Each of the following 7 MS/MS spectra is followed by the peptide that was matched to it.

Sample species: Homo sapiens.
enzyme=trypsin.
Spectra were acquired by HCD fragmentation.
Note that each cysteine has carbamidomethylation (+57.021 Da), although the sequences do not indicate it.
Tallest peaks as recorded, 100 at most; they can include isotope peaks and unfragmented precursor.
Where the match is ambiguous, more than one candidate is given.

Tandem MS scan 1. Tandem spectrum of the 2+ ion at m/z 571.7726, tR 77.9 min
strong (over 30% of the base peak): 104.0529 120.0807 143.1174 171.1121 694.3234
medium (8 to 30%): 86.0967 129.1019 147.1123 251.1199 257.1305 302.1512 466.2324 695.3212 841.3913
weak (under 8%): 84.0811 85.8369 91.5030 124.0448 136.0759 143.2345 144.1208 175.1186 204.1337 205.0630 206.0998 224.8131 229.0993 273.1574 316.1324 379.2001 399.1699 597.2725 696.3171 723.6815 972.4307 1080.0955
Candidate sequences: {"AVMFPMSTMK": "99%"}
Ion assignments: 84.08 [immonium K-NH3] | 104.05 [immonium M] | 120.08 [immonium F] | 129.10 [y1-H2O] | 143.12 [a2] | 144.12 [a2 M+1] | 147.11 [y1] | 171.11 [b2] | 229.10 [int(PM)] | 302.15 [b3] | 316.13 [int(PMS)] | 379.20 [y3] | 466.23 [y4] | 597.27 [y5] | 694.32 [y6] | 695.32 [y6 M+1] | 841.39 [y7] | 972.43 [y8]

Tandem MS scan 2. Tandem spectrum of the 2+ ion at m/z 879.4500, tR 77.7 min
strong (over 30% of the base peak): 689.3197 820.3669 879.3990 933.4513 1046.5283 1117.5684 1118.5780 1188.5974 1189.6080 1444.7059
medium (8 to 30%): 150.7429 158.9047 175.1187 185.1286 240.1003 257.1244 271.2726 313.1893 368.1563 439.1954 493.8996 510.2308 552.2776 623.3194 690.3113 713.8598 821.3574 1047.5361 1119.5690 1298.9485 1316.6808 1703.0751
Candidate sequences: {"LAQQQAALLMQQEER at M+1": "85%"}
Ion assignments: 175.12 [y1] | 185.13 [b2] | 257.12 [int(QQ)] | 313.19 [b3] | 552.28 [b5-NH3] | 623.32 [b6-NH3] | 689.32 [y5] | 713.86 [y12-H2O++] | 820.37 [y6] | 933.45 [y7] | 1046.53 [y8] | 1047.54 [y8 M+1] | 1117.57 [y9] | 1118.58 [y9 M+1] | 1188.60 [y10] | 1189.61 [y10 M+1] | 1316.68 [y11] | 1444.71 [y12]

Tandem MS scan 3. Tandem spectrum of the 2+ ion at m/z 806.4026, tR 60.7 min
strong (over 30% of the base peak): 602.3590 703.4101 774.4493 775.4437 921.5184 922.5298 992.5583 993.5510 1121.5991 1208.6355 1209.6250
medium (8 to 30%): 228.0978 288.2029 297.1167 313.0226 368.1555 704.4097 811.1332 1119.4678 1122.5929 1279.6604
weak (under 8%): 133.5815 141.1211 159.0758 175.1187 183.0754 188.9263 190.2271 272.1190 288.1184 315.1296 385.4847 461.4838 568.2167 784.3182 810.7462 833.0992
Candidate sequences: {"ASSSASEAFATSNILR": "99%"}
Ion assignments: 159.08 [b2] | 175.12 [y1] | 228.10 [b3-H2O] | 288.12 [int(ASE)] | 288.20 [y2] | 315.13 [b4-H2O] | 602.36 [y5] | 703.41 [y6] | 704.41 [y6 M+1] | 774.45 [y7] | 921.52 [y8] | 922.53 [y8 M+1] | 992.56 [y9] | 1121.60 [y10] | 1122.59 [y10 M+1] | 1208.64 [y11] | 1279.66 [y12]

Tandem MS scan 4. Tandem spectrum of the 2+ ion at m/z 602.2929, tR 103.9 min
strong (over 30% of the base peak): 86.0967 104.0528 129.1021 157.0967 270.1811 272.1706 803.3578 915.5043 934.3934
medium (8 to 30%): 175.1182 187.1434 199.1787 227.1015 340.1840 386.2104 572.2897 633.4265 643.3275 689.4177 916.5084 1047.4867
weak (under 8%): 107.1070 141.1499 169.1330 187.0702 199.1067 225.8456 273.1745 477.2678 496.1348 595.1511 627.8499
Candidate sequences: {"(carb)-IIMCAWNPR": "99%"}
Ion assignments: 86.10 [immonium L/I] | 104.05 [immonium M] | 129.10 [a1] | 157.10 [b1] | 175.12 [y1] | 270.18 [b2] | 272.17 [y2] | 273.17 [y2 M+1] | 386.21 [y3] | 572.29 [y4] | 643.33 [y5] | 803.36 [y6] | 934.39 [y7] | 1047.49 [y8]

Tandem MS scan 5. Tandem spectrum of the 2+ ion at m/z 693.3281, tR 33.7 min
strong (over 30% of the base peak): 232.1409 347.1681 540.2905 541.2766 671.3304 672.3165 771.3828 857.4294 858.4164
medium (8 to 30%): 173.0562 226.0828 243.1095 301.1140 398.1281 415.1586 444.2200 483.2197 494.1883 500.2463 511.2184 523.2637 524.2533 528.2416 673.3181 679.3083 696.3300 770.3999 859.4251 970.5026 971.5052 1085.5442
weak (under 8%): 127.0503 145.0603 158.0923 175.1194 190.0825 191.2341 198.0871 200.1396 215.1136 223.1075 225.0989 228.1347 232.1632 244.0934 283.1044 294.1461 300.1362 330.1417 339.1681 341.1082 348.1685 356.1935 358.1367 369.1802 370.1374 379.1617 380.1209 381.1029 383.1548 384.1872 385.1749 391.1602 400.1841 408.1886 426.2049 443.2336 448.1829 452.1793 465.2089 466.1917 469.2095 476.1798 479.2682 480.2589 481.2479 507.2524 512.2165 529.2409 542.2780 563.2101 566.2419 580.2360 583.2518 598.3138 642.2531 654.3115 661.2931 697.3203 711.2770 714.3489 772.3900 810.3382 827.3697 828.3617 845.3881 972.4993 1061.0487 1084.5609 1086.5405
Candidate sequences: {"GDQNLSVMPPN(deam)GR": "99%"}
Ion assignments: 145.06 [a2] | 158.09 [y1-NH3] | 173.06 [b2] | 175.12 [y1] | 200.14 [int(NL-CO)] | 215.11 [y2-NH3] | 228.13 [int(NL)] | 232.14 [y2] | 243.11 [int(QN)] | 244.09 [int(DQ)] | 283.10 [b3-H2O] | 301.11 [b3] | 330.14 [y3-NH3] | 347.17 [y3] | 348.17 [y3 M+1] | 356.19 [int(QNL)] | 358.14 [int(DQN)] | 398.13 [b4-NH3] | 415.16 [b4] | 444.22 [y4] | 500.25 [a5] | 511.22 [b5-NH3] | 524.25 [y5-NH3] | 528.24 [b5] | 529.24 [b5 M+1] | 541.28 [y5] | 542.28 [y5 M+1] | 672.32 [y6] | 673.32 [y6 M+1] | 696.33 [b7-H2O] | 697.32 [b7-NH3] | 714.35 [b7] | 771.38 [y7] | 772.39 [y7 M+1] | 827.37 [b8-H2O] | 828.36 [b8-NH3] | 845.39 [b8] | 858.42 [y8] | 859.43 [y8 M+1] | 971.51 [y9] | 1085.54 [y10] | 1086.54 [y10 M+1]

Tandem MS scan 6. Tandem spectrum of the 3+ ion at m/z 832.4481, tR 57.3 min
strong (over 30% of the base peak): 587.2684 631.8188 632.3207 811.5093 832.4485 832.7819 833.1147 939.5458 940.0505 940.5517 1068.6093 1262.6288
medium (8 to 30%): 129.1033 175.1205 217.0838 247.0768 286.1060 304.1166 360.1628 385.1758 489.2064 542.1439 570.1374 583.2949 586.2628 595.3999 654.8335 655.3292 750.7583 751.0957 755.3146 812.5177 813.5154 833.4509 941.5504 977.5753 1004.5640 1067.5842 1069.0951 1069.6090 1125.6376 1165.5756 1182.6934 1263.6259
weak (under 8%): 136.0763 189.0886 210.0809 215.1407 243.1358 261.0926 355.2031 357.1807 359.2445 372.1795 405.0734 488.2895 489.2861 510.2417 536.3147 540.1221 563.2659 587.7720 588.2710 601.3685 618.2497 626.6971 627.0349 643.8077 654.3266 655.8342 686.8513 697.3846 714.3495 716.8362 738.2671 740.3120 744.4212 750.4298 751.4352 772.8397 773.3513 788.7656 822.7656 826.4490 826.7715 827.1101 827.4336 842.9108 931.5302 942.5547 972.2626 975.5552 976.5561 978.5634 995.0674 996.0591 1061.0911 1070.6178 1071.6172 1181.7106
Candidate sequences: {"MDLEEPEKVDKLQEPLLEALR": "99%"}
Ion assignments: 175.12 [y1] | 247.08 [b2] | 355.20 [int(PEK)] | 359.24 [y3] | 360.16 [b3] | 372.18 [int(LEE)] | 488.29 [y4] | 489.21 [b4] | 601.37 [y5] | 618.25 [b5] | 714.35 [b12++] | 788.77 [y20+++] | 811.51 [y7] | 812.52 [y7 M+1] | 813.52 [y7 M+2] | 826.45 [precursor-H2O+++] | 826.77 [precursor-NH3+++] | 827.11 [precursor-NH3+++ M+1] | 832.45 [precursor+++] | 832.78 [precursor+++ M+1] | 833.11 [precursor+++ M+2] | 833.45 [precursor+++ M+3] | 842.91 [b14++] | 939.55 [y16++] | 940.05 [y16++ M+1] | 940.55 [y16++ M+2] | 995.07 [y17-H2O++] | 1068.61 [y9] | 1069.61 [y9 M+1] | 1070.62 [y9 M+2] | 1071.62 [y9 M+3] | 1181.71 [y10]

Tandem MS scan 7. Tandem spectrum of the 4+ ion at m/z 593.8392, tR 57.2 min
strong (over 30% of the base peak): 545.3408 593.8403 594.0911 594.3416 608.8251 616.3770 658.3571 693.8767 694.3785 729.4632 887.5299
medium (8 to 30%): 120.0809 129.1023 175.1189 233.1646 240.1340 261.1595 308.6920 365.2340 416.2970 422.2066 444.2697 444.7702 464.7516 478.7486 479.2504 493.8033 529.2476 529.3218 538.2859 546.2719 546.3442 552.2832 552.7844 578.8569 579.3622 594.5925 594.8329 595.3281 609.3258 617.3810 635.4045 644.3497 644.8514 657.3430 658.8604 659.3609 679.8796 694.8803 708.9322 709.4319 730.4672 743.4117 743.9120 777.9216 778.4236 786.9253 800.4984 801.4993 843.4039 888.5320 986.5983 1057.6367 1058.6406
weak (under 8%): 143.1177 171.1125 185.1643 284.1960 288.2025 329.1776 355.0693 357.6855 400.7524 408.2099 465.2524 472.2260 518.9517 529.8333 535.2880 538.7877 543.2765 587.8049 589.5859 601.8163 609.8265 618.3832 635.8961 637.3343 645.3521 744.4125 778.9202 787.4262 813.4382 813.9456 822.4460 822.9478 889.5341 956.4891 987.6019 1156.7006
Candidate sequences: {"GGGRGSGKGELFLVAVSAIAEKLR": "99%"}
Ion assignments: 120.08 [immonium F] | 143.12 [int(VA-CO)] | 171.11 [int(VA)] | 175.12 [y1] | 233.16 [int(LF-CO)] | 261.16 [int(LF)] | 284.20 [int(LVA)] | 288.20 [y2] | 308.69 [y5++] | 329.18 [b8++] | 357.69 [b9++] | 365.23 [y6++] | 400.75 [y7++] | 416.30 [y3] | 422.21 [b10++] | 444.27 [y8++] | 444.77 [y8++ M+1] | 472.23 [b6] | 478.75 [b11++] | 479.25 [b11++ M+1] | 493.80 [y9++] | 529.25 [b7] | 529.32 [y10++] | 543.28 [b12-H2O++] | 545.34 [y4] | 546.34 [y4 M+1] | 552.28 [b12++] | 552.78 [b12++ M+1] | 578.86 [y11++] | 579.36 [y11++ M+1] | 589.59 [precursor-NH3++++] | 593.84 [precursor++++] | 594.09 [precursor++++ M+1] | 594.34 [precursor++++ M+2] | 594.59 [precursor++++ M+3] | 608.83 [b13++] | 609.33 [b13++ M+1] | 609.83 [b13++ M+2] | 616.38 [y5] | 617.38 [y5 M+1] | 618.38 [y5 M+2] | 657.34 [b8] | 658.36 [b14++] | 658.86 [b14++ M+1] | 659.36 [b14++ M+2] | 693.88 [b15++] | 694.38 [b15++ M+1] | 694.88 [b15++ M+2] | 708.93 [y13++] | 709.43 [y13++ M+1] | 729.46 [y6] | 730.47 [y6 M+1] | 743.41 [b16++] | 743.91 [b16++ M+1] | 744.41 [b16++ M+2] | 777.92 [b17-H2O++] | 778.42 [b17-H2O++ M+1] | 778.92 [b17-H2O++ M+2] | 786.93 [b17++] | 787.43 [b17++ M+1] | 800.50 [y7] | 801.50 [y7 M+1] | 813.44 [b18-H2O++] | 813.95 [b18-H2O++ M+1] | 822.45 [b18++] | 822.95 [b18++ M+1] | 843.40 [b10] | 887.53 [y8] | 888.53 [y8 M+1] | 889.53 [y8 M+2] | 956.49 [b11] | 986.60 [y9] | 987.60 [y9 M+1] | 1057.64 [y10] | 1058.64 [y10 M+1] | 1156.70 [y11]